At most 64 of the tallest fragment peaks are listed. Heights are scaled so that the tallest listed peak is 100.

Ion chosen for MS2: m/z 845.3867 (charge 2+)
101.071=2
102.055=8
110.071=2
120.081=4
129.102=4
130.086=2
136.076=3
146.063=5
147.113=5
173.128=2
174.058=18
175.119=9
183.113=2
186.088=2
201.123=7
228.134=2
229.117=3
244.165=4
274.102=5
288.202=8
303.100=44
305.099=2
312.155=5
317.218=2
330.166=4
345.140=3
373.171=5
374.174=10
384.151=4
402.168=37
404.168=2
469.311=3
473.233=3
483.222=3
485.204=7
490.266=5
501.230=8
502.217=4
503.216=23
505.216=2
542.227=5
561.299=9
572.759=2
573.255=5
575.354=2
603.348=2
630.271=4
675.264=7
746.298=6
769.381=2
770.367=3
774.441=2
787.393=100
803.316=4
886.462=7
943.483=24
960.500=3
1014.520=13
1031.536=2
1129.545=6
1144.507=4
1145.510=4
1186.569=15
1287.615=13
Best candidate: [+43.0058]-MEVTGDAGVPESGEIR (almost certain, 99%)
Modified residues: carbamylation on the N-terminus | Molecular formula: C68H112N20O28S | Calculated monoisotopic mass: 1688.7676 Da | Backbone bonds with an ion: 10 of 15 | Species: Homo sapiens | Neutral mass: 1688.759 Da | Order not shown by the fragments: M1-V3, P10-E11, S12-E14
Identified fragments:
101.071=2 none
102.055=8 immonium E
110.071=2 none
120.081=4 none
129.102=4 none
130.086=2 none
136.076=3 none
146.063=5 none
147.113=5 none
173.128=2 internal VT-CO
174.058=18 none
175.119=9 y1
183.113=2 internal VT-H2O
186.088=2 none
201.123=7 internal VT
228.134=2 internal AGV
229.117=3 internal EV
244.165=4 none
274.102=5 internal TGD
288.202=8 y2
303.100=44 none
305.099=2 none
312.155=5 internal EVT-H2O
317.218=2 none
330.166=4 internal EVT
345.140=3 internal TGDA
373.171=5 internal VTGD
374.174=10 none
384.151=4 none
402.168=37 none
404.168=2 none
469.311=3 none
473.233=3 none
483.222=3 none
485.204=7 none
490.266=5 none
501.230=8 none
502.217=4 none
503.216=23 none
505.216=2 none
542.227=5 none
561.299=9 y5
572.759=2 none
573.255=5 none
575.354=2 none
603.348=2 none
630.271=4 none
675.264=7 none
746.298=6 none
769.381=2 y7-H2O
770.367=3 y7-NH3
774.441=2 none
787.393=100 y7
803.316=4 none
886.462=7 y8
943.483=24 y9
960.500=3 none
1014.520=13 y10
1031.536=2 none
1129.545=6 y11
1144.507=4 none
1145.510=4 none
1186.569=15 y12
1287.615=13 y13

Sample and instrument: The sample is from Homo sapiens. Cleavage enzyme: trypsin. The fragmentation method was HCD.